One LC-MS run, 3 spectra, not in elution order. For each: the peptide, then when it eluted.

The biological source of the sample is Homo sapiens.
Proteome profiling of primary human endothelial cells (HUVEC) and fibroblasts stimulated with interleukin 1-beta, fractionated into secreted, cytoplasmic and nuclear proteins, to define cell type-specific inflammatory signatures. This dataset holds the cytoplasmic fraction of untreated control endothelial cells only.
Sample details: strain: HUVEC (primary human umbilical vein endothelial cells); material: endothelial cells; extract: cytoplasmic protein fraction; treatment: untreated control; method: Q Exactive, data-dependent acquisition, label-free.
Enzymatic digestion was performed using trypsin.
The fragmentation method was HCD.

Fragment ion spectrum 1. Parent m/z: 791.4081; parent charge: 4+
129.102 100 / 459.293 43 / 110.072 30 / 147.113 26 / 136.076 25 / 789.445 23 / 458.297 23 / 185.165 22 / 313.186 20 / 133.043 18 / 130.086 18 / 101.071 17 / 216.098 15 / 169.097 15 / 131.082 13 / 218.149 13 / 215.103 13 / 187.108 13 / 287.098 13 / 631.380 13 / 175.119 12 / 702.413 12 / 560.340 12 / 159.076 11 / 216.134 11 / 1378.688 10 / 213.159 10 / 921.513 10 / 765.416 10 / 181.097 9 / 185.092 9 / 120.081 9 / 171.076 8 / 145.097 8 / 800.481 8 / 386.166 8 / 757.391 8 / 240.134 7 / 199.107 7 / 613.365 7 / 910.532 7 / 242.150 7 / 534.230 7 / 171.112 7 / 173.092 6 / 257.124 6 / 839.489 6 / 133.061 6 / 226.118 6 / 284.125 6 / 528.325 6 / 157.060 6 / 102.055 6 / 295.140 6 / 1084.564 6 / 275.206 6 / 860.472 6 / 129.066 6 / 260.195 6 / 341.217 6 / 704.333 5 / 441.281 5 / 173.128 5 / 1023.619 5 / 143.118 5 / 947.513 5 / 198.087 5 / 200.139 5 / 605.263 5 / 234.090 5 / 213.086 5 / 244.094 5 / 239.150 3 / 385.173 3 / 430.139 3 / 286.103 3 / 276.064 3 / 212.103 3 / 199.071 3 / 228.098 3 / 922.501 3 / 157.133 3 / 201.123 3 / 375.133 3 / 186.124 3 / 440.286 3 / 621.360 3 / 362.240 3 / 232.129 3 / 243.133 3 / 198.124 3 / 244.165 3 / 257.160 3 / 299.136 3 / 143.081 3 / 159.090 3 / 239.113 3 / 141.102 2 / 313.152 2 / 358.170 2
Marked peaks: 147.113: y1 +K; 275.206: y2 +K; 362.240: y3 +S; 459.293: y4 +P; 560.340: y5 +T; 631.380: y6 +A; 702.413: y7 +A; 789.445: y8 +S; 860.472: y9 +A; 947.513: y10 +S; 213.159: b2 +VL; 341.217: b3 +Q; 839.489: b7; 910.532: b8 +A; 1023.619: b9 +I; 129.102: y1-H2O; 130.086: y1-NH3; 441.281: y4-H2O; 613.365: y6-H2O; 185.165: a2; 313.186: internal-PSK; 101.071: immonium Q; 102.055: immonium E
Possible sequences:
1) VLQQKLEAIEDDSVKETDSSSASAATPSKK (confidence 99%)
Eluted at 62.8 min

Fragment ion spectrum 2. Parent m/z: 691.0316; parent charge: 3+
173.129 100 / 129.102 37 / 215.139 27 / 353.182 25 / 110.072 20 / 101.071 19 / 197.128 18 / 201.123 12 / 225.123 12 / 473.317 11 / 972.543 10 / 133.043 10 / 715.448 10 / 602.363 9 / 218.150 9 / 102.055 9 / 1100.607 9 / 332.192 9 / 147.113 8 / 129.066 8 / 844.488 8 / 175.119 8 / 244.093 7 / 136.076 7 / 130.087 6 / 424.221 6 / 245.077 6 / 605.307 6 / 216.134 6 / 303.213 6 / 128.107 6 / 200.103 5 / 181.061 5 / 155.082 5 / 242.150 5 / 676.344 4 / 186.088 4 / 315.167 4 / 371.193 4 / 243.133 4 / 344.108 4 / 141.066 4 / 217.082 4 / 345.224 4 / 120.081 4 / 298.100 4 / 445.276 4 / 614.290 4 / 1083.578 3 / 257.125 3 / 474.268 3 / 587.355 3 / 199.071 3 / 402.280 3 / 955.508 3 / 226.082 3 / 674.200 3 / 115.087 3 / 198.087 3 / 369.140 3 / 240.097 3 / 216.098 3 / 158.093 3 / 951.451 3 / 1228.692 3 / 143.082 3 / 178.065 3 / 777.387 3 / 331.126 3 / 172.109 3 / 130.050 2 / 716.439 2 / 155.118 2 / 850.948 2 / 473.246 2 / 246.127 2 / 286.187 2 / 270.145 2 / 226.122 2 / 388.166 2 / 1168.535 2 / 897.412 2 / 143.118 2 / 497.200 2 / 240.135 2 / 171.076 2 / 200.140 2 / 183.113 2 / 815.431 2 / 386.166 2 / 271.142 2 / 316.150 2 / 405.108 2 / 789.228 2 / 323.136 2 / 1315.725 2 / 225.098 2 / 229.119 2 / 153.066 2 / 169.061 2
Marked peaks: 147.113: y1 +K; 303.213: y2 +R; 402.280: y3 +V; 473.317: y4 +A; 602.363: y5 +E; 715.448: y6 +L; 844.488: y7 +E; 972.543: y8 +Q; 1100.607: y9 +Q; 1228.692: y10 +K; 1315.725: y11 +S; 815.431: y14 2+ +ANE; 850.948: y15 2+ +A; 243.133: b2 +EL; 371.193: b3 +Q; 614.290: b11 2+; 129.102: y1-H2O; 130.087: y1-NH3; 286.187: y2-NH3; 955.508: y8-NH3; 1083.578: y9-NH3; 225.123: b2-H2O; 353.182: b3-H2O; 424.221: b4-H2O; 605.307: b11-H2O 2+; 102.055: a1; 215.139: a2; 257.125: internal-AAN; 331.126: internal-NES; 386.166: internal-QQE; 101.071: immonium Q
Possible sequences:
1) ELQAANESKQQELEAVRK (confidence 99%)
Eluted at 10.8 min

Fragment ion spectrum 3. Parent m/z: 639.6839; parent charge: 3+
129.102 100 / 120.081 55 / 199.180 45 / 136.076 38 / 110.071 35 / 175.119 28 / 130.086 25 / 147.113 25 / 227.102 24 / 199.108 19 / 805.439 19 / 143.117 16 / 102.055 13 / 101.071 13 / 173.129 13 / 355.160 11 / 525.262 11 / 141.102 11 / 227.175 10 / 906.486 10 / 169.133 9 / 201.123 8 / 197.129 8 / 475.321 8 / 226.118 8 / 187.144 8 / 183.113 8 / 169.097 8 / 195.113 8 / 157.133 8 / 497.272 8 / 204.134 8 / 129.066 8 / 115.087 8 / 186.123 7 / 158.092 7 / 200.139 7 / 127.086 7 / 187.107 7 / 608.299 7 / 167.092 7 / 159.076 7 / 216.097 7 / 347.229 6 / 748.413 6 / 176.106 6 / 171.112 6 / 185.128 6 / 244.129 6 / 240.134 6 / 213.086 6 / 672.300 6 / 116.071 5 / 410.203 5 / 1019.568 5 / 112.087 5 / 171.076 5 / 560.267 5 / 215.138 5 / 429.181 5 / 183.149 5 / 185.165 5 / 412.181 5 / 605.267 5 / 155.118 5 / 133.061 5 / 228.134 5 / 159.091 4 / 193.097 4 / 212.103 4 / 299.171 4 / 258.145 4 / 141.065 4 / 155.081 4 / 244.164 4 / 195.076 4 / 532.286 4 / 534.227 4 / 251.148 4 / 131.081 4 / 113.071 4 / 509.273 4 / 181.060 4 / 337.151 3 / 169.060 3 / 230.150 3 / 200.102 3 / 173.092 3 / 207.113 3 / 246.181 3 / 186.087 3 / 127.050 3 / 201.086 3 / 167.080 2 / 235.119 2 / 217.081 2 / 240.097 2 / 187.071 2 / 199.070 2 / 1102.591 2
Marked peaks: 147.113: y1 +K; 246.181: y2 +V; 347.229: y3 +T; 475.321: y4 +K; 748.413: y7 +SAD; 805.439: y8 +G; 906.486: y9 +T; 1019.568: y10 +L; 227.175: b2 +IL; 129.102: y1-H2O; 130.086: y1-NH3; 199.180: a2; 101.071: immonium Q; 102.055: immonium E
Possible sequences:
1) ILPEQGLM[Oxidation]LTGSADKTVK (confidence 99%)
Eluted at 77.8 min